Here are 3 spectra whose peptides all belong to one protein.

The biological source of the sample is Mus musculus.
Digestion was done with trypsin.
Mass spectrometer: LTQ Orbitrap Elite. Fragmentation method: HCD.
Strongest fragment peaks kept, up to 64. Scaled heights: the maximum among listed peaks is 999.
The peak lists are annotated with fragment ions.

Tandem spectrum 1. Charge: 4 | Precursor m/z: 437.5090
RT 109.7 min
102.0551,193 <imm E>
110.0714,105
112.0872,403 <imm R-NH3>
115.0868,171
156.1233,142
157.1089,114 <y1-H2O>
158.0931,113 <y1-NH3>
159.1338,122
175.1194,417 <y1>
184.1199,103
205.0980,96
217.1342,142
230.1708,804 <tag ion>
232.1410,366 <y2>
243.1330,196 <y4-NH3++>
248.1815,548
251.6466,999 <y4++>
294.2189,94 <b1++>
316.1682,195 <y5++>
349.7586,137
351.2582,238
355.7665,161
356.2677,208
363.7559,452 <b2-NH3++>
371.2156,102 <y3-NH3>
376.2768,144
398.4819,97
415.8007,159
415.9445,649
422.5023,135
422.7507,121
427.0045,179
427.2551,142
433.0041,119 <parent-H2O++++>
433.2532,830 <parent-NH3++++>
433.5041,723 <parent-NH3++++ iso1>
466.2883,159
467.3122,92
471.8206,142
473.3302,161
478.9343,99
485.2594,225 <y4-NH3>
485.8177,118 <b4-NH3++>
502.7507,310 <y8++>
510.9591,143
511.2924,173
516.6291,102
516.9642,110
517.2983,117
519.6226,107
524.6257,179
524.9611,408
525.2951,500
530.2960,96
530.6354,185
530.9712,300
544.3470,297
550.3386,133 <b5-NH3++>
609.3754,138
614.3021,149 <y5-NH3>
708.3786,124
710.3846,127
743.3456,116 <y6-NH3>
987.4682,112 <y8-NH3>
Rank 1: [TMT6plex]-K[TMT6plex]RPFEENRGR
Match probability: 99%
Could also be: none

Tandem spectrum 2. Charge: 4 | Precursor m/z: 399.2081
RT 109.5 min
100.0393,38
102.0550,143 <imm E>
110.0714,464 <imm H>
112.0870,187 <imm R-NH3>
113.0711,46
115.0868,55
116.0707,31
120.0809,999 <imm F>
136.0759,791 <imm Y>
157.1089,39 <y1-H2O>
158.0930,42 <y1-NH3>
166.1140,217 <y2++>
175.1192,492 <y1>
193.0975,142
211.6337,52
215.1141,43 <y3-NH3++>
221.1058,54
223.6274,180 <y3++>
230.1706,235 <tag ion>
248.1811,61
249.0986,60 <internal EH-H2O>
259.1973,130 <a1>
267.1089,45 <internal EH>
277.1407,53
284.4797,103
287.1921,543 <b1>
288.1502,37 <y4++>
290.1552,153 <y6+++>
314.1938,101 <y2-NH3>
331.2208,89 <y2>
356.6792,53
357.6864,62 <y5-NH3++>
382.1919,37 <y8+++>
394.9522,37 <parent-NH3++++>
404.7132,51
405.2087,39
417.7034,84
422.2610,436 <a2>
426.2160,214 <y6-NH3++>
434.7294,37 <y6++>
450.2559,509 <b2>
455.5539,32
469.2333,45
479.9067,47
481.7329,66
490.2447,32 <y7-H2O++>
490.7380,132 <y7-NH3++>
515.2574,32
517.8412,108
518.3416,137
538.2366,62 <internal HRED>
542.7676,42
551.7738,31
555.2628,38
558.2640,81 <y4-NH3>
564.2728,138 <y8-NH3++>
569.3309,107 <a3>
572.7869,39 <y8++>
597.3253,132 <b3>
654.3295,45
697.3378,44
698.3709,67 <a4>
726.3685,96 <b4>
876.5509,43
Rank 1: [TMT6plex]-GYFEHREDRR
Match probability: 99%
Could also be: none

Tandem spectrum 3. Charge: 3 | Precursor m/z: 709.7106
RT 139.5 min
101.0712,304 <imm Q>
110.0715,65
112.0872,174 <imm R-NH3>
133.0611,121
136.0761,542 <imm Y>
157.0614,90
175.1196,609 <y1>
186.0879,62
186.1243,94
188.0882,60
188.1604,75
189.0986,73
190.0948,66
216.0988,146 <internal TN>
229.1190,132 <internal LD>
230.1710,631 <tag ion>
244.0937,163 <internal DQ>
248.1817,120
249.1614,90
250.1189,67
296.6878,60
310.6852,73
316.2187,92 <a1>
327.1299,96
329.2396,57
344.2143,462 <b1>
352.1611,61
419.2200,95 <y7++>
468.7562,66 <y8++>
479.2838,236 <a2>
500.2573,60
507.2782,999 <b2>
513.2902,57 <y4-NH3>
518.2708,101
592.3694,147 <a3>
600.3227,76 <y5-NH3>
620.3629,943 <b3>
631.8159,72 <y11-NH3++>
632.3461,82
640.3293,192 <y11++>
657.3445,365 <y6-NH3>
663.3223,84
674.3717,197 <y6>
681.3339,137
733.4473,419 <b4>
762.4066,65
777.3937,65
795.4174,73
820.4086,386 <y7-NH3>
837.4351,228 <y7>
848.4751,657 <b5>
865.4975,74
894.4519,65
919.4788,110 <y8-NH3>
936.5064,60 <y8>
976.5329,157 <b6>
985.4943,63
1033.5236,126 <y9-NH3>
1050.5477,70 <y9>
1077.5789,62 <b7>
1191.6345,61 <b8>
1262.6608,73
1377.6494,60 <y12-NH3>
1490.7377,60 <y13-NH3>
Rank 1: [TMT6plex]-NYILDQTNVYGSAQRR
Match probability: 99%
Could also be: none

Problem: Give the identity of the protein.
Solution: Heterogeneous nuclear ribonucleoprotein U-like protein 1 (Hnrnpul1, Q8VDM6).

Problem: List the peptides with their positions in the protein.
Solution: KRPFEENRGR (173-182), GYFEHREDRR (183-192), NYILDQTNVYGSAQRR (502-517).

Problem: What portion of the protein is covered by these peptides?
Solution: 36/859 residues (4%).